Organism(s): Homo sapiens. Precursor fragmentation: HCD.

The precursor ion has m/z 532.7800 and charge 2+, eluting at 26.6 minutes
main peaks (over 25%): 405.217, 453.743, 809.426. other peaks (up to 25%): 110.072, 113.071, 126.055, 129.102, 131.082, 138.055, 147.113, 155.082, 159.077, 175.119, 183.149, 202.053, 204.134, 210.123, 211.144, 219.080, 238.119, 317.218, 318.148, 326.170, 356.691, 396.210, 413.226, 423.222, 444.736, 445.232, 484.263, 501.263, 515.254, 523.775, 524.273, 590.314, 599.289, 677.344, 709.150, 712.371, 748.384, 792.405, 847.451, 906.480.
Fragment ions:
110.072,imm(H)
131.082,a_2
159.077,b_2
175.119,y_1
183.149,internal PI-CO
211.144,internal PI
238.119,b_3-H2O
326.170,internal PID
356.691,y_6++
396.210,y_7-H2O++
405.217,y_7++
413.226,y_3
423.222,internal PPID
444.736,y_8-H2O++
445.232,y_8-NH3++
453.743,y_8++
484.263,y_4
523.775,parent-H2O++
524.273,parent-H2O++ M+1
599.289,y_5
712.371,y_6
792.405,y_7-NH3
809.426,y_7
906.480,y_8
Ranking: {"GTPPIDAHTR": "99%"}
Molecular formula: C45H73N15O15 | Monoisotopic mass: 1063.5411 Da | Matched intensity: 77% | Measured neutral mass: 1063.545 Da | Order taken from the database: G1-T2, H8-T9